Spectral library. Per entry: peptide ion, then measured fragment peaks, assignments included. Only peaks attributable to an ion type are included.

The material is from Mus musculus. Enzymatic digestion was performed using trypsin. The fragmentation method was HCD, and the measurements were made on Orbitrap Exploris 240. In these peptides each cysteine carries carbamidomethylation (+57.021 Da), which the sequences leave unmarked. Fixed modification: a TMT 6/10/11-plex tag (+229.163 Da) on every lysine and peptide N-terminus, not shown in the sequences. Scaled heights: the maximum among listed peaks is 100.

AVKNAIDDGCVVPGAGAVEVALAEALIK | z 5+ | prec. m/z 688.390
133.041: 6 imm(C(cam))
155.079: 8 internal-PG
201.083: 9 internal-AE
230.166: 12 whole tag
283.136: 8 internal-PGAG
354.171: 9 internal-PGAGA
376.270: 45 y1
453.239: 6 internal-PGAGAV
471.802: 19 b5²⁺
489.352: 38 y2
528.344: 23 b6²⁺
585.856: 21 b7²⁺
602.434: 28 y3
643.370: 27 b8²⁺
671.879: 14 b9²⁺
672.377: 17 b9²⁺ isotope
673.468: 10 y4
751.892: 100 b10²⁺
801.425: 50 b11²⁺
802.511: 21 y5
850.962: 15 b12²⁺
851.461: 22 b12²⁺ isotope
873.547: 20 y6
986.630: 8 y7
1057.661: 7 y8
1285.763: 8 y10
Confidence: 0.99

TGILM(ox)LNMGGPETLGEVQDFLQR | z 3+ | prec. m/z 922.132
120.079: 8 imm(F)
155.079: 14 internal-GP
175.116: 24 y1
187.068: 5 internal-GE
199.105: 13 internal-PE-CO
212.100: 5 internal-GGP
227.099: 32 internal-PE
228.131: 13 internal-LN
230.167: 11 whole tag
246.087: 5 internal-NM
261.122: 5 internal-LM(ox)
284.120: 12 internal-GPE
286.146: 8 y2-NH3
300.151: 6 internal-LGE
303.173: 12 y2
310.135: 32 internal-PET-H2O
328.145: 18 internal-PET
331.212: 5 b1
375.164: 5 internal-M(ox)LN
388.233: 11 b2
416.255: 11 y3
473.321: 18 a3
501.316: 49 b3
563.321: 57 y4
586.404: 7 a4
614.398: 87 b4
678.345: 18 y5
697.433: 31 b5-CH4SO
761.430: 64 b5
789.371: 8 y6-NH3
806.401: 26 y6
810.515: 12 b6-CH4SO
874.512: 21 b6
905.468: 31 y7
924.556: 31 b7-CH4SO
960.558: 5 a7
988.553: 34 b7
1034.508: 16 y8
1055.594: 12 b8-CH4SO
1074.504: 6 y9-NH3
1091.527: 100 y9
1112.615: 16 b9-CH4SO
1119.592: 17 b8
1169.634: 17 b10-CH4SO
1176.611: 18 b9
1204.611: 31 y10
1216.608: 6 b10-NH3
1233.631: 27 b10
1305.657: 23 y11
1531.747: 11 y13
1588.767: 5 y14
1645.789: 8 y15
Confidence: 0.99

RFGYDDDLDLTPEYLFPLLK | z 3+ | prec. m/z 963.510
120.079: 12 imm(F)
136.074: 14 imm(Y)
199.104: 9 internal-TP
227.099: 20 internal-PE
230.166: 24 whole tag
376.270: 31 y1
390.159: 16 internal-PEY
434.723: 7 b5²⁺
489.352: 31 y2
492.234: 12 b6²⁺
503.242: 6 internal-PEYL
549.748: 33 b7²⁺
602.435: 10 y3
663.801: 92 b9²⁺
699.484: 100 y4
720.341: 10 b10²⁺
761.858: 16 b11-H2O²⁺
770.865: 10 b11²⁺
846.551: 26 y5
868.436: 10 b5
883.912: 9 b13²⁺
1098.488: 16 b7
1326.590: 35 b9
Confidence: 0.99

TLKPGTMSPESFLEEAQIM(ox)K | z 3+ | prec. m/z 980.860
120.079: 19 imm(F)
155.080: 7 internal-PG
227.099: 10 internal-PE
230.167: 100 whole tag
314.129: 12 internal-SPE
331.213: 15 b1
376.270: 45 y1
401.277: 28 b3²⁺
444.295: 12 b2
459.306: 49 y2-CH4SO
478.314: 7 b5²⁺
523.304: 25 y2
528.837: 21 b6²⁺
572.388: 34 y3-CH4SO
594.356: 19 b7²⁺
628.865: 13 b8-H2O²⁺
636.386: 13 y3
637.871: 63 b8²⁺
700.445: 28 y4-CH4SO
750.917: 65 b10²⁺
764.441: 10 y4
771.479: 39 y5-CH4SO
773.554: 11 a3
785.428: 21 b11-H2O²⁺
794.432: 47 b11²⁺
801.548: 53 b3
858.958: 26 b12-H2O²⁺
867.965: 21 b12²⁺
900.519: 31 y6-CH4SO
924.506: 12 b13²⁺
989.026: 22 b14²⁺
1029.566: 19 y7-CH4SO
1053.546: 16 b15²⁺
1056.664: 8 b6
1093.564: 9 y7
1142.641: 11 y8-CH4SO
1187.708: 10 b7
1274.737: 20 b8
Confidence: 0.99